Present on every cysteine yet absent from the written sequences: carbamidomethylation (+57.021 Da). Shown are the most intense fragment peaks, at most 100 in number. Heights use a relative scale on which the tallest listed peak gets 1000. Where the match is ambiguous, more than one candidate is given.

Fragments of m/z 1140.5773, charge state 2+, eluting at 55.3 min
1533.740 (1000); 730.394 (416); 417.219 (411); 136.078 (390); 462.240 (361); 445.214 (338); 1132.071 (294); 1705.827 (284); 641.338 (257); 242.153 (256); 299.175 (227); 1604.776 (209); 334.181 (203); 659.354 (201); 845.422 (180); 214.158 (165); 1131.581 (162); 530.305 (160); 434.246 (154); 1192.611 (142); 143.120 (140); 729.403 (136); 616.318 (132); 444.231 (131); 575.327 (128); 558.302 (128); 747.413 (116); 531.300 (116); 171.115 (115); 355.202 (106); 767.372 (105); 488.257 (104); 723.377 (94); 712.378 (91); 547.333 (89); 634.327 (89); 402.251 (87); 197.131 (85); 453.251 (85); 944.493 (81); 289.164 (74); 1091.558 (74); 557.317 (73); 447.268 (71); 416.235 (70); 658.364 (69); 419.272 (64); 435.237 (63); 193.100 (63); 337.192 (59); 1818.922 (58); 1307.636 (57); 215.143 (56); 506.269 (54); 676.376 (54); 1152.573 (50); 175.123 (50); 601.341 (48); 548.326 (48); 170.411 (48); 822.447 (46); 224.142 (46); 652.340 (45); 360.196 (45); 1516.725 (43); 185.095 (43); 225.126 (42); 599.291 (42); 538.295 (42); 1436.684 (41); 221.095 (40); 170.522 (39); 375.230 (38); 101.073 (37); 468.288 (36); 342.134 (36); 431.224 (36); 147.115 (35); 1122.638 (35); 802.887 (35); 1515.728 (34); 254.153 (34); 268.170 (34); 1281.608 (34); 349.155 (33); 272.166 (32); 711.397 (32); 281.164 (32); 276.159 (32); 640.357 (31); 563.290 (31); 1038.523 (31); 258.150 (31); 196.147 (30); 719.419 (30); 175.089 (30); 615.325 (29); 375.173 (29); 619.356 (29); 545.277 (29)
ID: QLGYITAPEDTFVDAQELNR [high]
Theoretical neutral mass: 2279.1070 Da
Bonds covered: 18 of 19
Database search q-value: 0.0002
Protein: Ribonuclease J (rnj, A0AAW9K8Y8)
Protein positions: 269-288
Precursor neutral mass: 2279.140 Da
Order not fixed by the main ion series: Q1-L2
Ion assignments: 101.073 a1, 136.078 immonium Y, 143.120 internal LG-CO, 171.115 internal LG, 175.123 y1, 193.100 internal GY-CO, 197.131 internal IT-H2O, 214.158 a2, 215.143 internal IT, 221.095 internal GY, 224.142 b2-H2O, 225.126 b2-NH3, 242.153 b2, 281.164 b3-H2O, 289.164 y2, 299.175 b3, 334.181 internal LGY, 342.134 internal PED, 402.251 y3, 434.246 a4, 444.231 b4-H2O, 445.214 b4-NH3, 447.268 internal LGYI, 462.240 b4, 531.300 y4, 547.333 a5, 557.317 b5-H2O, 558.302 b5-NH3, 575.327 b5, 641.338 y5-H2O, 658.364 b6-H2O, 659.354 y5, 676.376 b6, 712.378 y6-H2O, 719.419 a7, 729.403 b7-H2O, 730.394 y6, 747.413 b7, 767.372 y13(2+), 802.887 y14(2+), 845.422 y7, 944.493 y8, 1091.558 y9, 1132.071 precursor-NH3(2+), 1192.611 y10, 1307.636 y11, 1436.684 y12, 1515.728 y13-H2O, 1516.725 y13-H2O 13C, 1533.740 y13, 1604.776 y14, 1705.827 y15, 1818.922 y16

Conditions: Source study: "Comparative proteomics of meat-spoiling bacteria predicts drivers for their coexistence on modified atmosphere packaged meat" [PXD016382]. Sample conditions: material: bacterial cells; medium: meat simulation medium; time: exponential growth phase. Peptides were produced with trypsin as the protease. Instrument: Q Exactive HF-X (fragmentation by HCD).